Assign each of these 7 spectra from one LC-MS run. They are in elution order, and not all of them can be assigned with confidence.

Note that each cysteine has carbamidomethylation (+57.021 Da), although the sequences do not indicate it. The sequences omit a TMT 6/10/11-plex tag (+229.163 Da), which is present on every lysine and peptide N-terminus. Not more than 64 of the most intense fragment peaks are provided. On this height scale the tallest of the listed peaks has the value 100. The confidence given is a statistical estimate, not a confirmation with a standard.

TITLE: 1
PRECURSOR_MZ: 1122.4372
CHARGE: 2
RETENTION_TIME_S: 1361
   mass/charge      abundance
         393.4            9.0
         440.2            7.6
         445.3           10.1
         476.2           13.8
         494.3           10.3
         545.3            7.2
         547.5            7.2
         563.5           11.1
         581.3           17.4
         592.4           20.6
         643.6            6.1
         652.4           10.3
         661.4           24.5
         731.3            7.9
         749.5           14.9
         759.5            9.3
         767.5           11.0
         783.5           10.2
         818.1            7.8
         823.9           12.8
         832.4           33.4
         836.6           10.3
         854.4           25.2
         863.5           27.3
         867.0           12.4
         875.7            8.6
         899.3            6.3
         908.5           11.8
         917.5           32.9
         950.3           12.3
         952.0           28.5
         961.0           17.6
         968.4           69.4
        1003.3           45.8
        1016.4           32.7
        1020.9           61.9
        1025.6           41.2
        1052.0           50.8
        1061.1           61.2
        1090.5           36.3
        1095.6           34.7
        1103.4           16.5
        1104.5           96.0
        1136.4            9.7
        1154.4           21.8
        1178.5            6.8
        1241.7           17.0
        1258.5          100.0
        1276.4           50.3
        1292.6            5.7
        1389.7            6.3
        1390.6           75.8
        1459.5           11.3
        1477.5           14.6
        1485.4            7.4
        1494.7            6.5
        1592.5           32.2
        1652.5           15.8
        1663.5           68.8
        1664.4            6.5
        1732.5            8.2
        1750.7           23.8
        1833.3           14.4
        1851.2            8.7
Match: SGAM(ox)S(ph)PM(ox)SWNSDASTSEAS
Confidence in the match: 99%
Interpreted peaks: 1258.5 -> b9-H2O, 1390.6 -> b10, 968.4 -> y10, 1663.5 -> b13, 1276.4 -> b9, 1003.3 -> b7, 1090.5 -> b8, 1592.5 -> b12, 854.4 -> y9, 661.4 -> b5-H3PO4, 1750.7 -> b14, 1154.4 -> y11, 592.4 -> b4, 581.3 -> y6, 1241.7 -> y12, 1652.5 -> y15, 1477.5 -> b11, 476.2 -> y5-H2O, 950.3 -> y10-H2O, 1459.5 -> b11-H2O, 767.5 -> y8, 494.3 -> y5, 652.4 -> y7, 445.3 -> b3, 1136.4 -> y11-H2O, 759.5 -> b5, 393.4 -> y4, 1732.5 -> b14-H2O, 731.3 -> a5, 1485.4 -> y14, 1178.5 -> b9-H3PO4, 1494.7 -> b12-H3PO4, 1664.4 -> b13 M+1, 1292.6 -> b10-H3PO4

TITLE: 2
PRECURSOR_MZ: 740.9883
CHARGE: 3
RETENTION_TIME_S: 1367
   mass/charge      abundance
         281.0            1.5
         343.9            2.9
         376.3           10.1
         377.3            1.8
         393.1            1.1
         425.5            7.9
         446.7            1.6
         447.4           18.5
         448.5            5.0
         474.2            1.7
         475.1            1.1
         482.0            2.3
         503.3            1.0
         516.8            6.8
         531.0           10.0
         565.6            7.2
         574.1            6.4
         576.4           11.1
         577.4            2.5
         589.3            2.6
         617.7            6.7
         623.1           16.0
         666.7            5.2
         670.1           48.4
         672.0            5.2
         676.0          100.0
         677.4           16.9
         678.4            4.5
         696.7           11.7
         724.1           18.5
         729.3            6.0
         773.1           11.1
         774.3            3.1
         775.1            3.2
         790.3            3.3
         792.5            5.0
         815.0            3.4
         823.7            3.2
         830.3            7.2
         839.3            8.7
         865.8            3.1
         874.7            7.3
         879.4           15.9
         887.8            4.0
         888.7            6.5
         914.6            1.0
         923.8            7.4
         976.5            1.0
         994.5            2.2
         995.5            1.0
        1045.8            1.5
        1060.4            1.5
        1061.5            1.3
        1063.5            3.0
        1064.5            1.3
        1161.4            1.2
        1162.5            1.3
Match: YSHS(ph)YLS(ph)DSDTEAK
Confidence in the match: 50%
Other candidates: YS(ph)HSYLS(ph)DSDTEAK 40%; YSHSY(ph)LS(ph)DSDTEAK 5%
Interpreted peaks, taking the likeliest candidate: 670.1 -> y10-H3PO4(2+), 447.4 -> y2, 724.1 -> b10-H3PO4(2+), 677.4 -> y4, 623.1 -> b8-H3PO4(2+), 879.4 -> y6, 773.1 -> b10(2+), 576.4 -> y3, 376.3 -> y1, 531.0 -> b6(2+), 839.3 -> b12-H3PO4(2+), 425.5 -> b5-H3PO4(2+), 874.7 -> b13-H3PO4(2+), 565.6 -> b7-H3PO4(2+), 672.0 -> b8(2+), 448.5 -> y2 M+1, 792.5 -> y5, 678.4 -> y4 M+1, 887.8 -> b12(2+), 1063.5 -> y8-H3PO4, 343.9 -> b4-H3PO4(2+), 577.4 -> y3 M+1, 482.0 -> b6-H3PO4(2+), 994.5 -> y7, 377.3 -> y1 M+1, 1064.5 -> y8-H3PO4 M+1, 995.5 -> y7 M+1

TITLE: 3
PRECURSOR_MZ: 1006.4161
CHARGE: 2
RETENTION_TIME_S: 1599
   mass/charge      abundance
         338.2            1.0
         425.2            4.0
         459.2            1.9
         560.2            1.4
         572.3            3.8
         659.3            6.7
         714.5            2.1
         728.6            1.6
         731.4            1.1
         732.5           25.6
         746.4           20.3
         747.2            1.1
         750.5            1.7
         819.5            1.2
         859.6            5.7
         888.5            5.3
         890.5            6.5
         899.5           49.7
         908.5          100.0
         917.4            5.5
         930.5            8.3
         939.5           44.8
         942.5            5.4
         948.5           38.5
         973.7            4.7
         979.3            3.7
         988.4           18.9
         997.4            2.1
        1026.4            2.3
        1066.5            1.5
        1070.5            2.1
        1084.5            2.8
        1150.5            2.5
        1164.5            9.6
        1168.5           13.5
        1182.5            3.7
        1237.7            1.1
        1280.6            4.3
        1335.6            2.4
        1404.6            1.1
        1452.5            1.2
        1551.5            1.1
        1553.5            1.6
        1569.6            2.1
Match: TQTGDSS(ph)S(ph)ISSFSYR
Confidence in the match: 80%
Other candidates: TQTGDS(ph)SS(ph)ISSFSYR 15%
Interpreted peaks, taking the likeliest candidate: 732.5 -> b5, 746.4 -> y6, 1168.5 -> b9-H3PO4, 659.3 -> y5, 859.6 -> y7, 888.5 -> b7-H3PO4, 1280.6 -> y10, 425.2 -> y3, 572.3 -> y4, 1182.5 -> y10-H3PO4, 1335.6 -> b10-H2O, 1026.4 -> y8, 997.4 -> prec-H2O(2+), 714.5 -> b5-H2O, 1569.6 -> b12-H2O, 819.5 -> b6, 747.2 -> y6 M+1, 338.2 -> y2

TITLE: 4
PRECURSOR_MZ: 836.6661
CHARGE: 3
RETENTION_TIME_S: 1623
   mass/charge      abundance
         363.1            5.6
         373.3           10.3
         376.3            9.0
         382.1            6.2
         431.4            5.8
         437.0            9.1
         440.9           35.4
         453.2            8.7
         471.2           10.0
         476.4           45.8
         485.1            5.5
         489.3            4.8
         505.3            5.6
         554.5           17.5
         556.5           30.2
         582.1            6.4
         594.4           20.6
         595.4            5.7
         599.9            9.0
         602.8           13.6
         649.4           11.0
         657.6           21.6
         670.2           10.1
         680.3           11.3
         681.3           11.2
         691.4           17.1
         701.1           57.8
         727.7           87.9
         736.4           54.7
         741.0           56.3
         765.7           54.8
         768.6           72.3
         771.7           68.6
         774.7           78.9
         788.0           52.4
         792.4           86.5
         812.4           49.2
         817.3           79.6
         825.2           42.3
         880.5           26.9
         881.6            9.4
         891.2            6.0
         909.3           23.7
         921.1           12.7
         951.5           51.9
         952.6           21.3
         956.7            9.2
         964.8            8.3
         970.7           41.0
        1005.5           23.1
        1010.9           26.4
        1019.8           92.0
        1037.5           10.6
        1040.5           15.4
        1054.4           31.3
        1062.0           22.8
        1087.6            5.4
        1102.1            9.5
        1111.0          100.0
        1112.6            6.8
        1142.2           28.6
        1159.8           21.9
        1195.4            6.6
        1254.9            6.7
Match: GGSYSQAACSDSAQGS(ph)DVS(ph)LTA
Confidence in the match: 70%
Other candidates: GGSYSQAACSDSAQGS(ph)DVSLT(ph)A 10%; GGSYSQAACSDS(ph)AQGSDVS(ph)LTA 10%
Interpreted peaks, taking the likeliest candidate: 1019.8 -> b18(2+), 701.1 -> b12(2+), 736.4 -> b13(2+), 951.5 -> b8, 880.5 -> b7, 909.3 -> y8, 1159.8 -> b20(2+), 657.6 -> b11(2+), 952.6 -> b8 M+1, 594.4 -> b4, 921.1 -> b17-H3PO4(2+), 1037.5 -> y9, 373.3 -> y4-H3PO4, 471.2 -> y4, 881.6 -> b7 M+1, 599.9 -> b10(2+), 453.2 -> y4-H2O, 1195.4 -> y11, 891.2 -> y8-H2O, 431.4 -> b3, 595.4 -> b4 M+1

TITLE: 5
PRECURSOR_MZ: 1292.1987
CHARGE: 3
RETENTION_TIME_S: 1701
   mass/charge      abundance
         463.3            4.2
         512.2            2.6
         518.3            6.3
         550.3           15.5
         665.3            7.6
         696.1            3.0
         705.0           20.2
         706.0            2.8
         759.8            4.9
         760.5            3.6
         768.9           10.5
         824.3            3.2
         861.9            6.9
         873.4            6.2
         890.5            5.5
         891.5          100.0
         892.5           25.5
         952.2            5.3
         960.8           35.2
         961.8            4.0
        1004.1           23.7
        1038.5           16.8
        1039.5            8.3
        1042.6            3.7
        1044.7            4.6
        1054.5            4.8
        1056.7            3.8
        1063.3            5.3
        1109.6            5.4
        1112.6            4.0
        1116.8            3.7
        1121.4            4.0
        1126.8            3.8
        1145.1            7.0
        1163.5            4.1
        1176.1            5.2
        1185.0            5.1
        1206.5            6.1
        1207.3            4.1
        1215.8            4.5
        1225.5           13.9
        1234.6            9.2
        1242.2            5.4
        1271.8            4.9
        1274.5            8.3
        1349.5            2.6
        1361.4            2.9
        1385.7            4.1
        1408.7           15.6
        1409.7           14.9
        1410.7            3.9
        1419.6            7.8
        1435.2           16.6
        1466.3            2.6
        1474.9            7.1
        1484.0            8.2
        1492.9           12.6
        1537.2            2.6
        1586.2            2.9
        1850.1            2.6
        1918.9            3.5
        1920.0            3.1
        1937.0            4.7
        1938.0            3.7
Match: TDS(ph)FS(ph)SM(ox)TSDSDTTSPTGQQPSDAFPEDSSK
Confidence in the match: 15%
Other candidates: TDS(ph)FSS(ph)M(ox)TSDSDTTSPTGQQPSDAFPEDSSK 15%; TDSFS(ph)S(ph)M(ox)TSDSDTTSPTGQQPSDAFPEDSSK 10%; T(ph)DSFS(ph)SM(ox)TSDSDTTSPTGQQPSDAFPEDSSK 5%
Interpreted peaks, taking the likeliest candidate: 891.5 -> y6, 960.8 -> y16(2+), 892.5 -> y6 M+1, 1004.1 -> y17(2+), 705.0 -> y11(2+), 1038.5 -> y7, 1408.7 -> y11, 550.3 -> y3, 1409.7 -> y11 M+1, 1492.9 -> b25(2+), 768.9 -> y12(2+), 1039.5 -> y7 M+1, 1484.0 -> b25-H2O(2+) or b25-NH3(2+), 665.3 -> y4, 1474.9 -> y26(2+), 873.4 -> y6-H2O, 1109.6 -> y8, 1063.3 -> b7-H3PO4, 1185.0 -> b20-H3PO4(2+), 1054.5 -> y18(2+), 463.3 -> y2, 1349.5 -> b9

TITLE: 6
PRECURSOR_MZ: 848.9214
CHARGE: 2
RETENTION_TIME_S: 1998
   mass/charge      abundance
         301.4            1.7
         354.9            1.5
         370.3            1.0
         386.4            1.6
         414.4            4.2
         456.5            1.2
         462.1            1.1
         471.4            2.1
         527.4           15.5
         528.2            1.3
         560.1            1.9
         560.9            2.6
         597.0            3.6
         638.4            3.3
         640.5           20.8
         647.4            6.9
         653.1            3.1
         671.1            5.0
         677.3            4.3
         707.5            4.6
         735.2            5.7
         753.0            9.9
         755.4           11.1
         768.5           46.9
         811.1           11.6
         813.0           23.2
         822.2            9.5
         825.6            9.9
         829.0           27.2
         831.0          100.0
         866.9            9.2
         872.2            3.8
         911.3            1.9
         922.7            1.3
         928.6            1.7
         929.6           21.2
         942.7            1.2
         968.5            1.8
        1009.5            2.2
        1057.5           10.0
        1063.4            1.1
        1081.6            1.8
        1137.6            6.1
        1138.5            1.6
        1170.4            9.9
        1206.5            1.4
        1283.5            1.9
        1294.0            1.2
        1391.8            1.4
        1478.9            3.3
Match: ALLLQGPSQS(ph)SSEA
Confidence in the match: 70%
Other candidates: ALLLQGPSQSS(ph)SEA 25%
Interpreted peaks, taking the likeliest candidate: 831.0 -> y9-H3PO4, 768.5 -> b5, 929.6 -> y9, 640.5 -> b4, 527.4 -> b3, 1057.5 -> y10, 825.6 -> b6, 1170.4 -> y11, 1137.6 -> b9, 671.1 -> y6-NH3, 677.3 -> y7-H3PO4, 414.4 -> b2, 872.2 -> y8, 1478.9 -> b12, 1009.5 -> b8, 560.1 -> y5, 1138.5 -> b9 M+1, 1391.8 -> b11, 528.2 -> b3 M+1, 462.1 -> y5-H3PO4

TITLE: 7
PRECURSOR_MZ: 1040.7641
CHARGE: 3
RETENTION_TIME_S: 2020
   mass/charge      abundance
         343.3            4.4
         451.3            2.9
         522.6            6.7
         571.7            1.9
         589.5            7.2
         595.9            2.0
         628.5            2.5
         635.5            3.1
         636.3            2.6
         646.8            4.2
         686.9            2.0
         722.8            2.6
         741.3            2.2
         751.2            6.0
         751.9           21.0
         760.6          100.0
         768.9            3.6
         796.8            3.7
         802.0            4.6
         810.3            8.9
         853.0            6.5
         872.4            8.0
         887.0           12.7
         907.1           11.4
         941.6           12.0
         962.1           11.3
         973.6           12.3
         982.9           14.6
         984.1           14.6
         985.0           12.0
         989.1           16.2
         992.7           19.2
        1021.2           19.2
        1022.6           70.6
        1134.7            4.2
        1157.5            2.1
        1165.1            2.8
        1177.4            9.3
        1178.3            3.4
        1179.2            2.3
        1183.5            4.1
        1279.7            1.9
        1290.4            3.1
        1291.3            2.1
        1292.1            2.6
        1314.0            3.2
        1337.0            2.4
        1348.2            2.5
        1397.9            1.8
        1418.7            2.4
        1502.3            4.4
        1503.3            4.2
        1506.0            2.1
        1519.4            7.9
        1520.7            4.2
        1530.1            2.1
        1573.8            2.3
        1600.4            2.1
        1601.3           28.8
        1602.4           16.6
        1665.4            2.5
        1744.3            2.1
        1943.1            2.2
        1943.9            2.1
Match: SDS(ph)TNS(ph)EDNYVPMNPGSSTLLAM(ox)ER
Confidence in the match: 25%
Other candidates: S(ph)DSTNS(ph)EDNYVPMNPGSSTLLAM(ox)ER 20%; S(ph)DS(ph)TNSEDNYVPMNPGSSTLLAM(ox)ER 20%; SDS(ph)T(ph)NSEDNYVPMNPGSSTLLAM(ox)ER 5%
Interpreted peaks, taking the likeliest candidate: 760.6 -> y14(2+), 1601.3 -> b11, 1021.2 -> b15(2+), 1602.4 -> b11 M+1, 1177.4 -> y11, 810.3 -> y15(2+), 1519.4 -> y14, 751.2 -> y14-H2O(2+), 1502.3 -> b10, 1178.3 -> y11 M+1, 1600.4 -> b12-H3PO4

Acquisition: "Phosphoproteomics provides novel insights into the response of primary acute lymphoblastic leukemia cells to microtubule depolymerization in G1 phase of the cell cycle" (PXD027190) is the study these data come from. Origin (species): Homo sapiens. Conditions of this sample: strain: ALL-5 primary acute lymphoblastic leukemia cells; material: cells (G1 phase, elutriated); health: acute lymphoblastic leukemia; medium: Iscove's Modified Dulbecco's Medium with supplements; extract: phosphopeptide enriched (TiO2 and Fe-NTA). enzyme=trypsin. The instrument was Orbitrap Fusion Lumos. Fragments were measured at unit resolution, so match them within 0.5 m/z.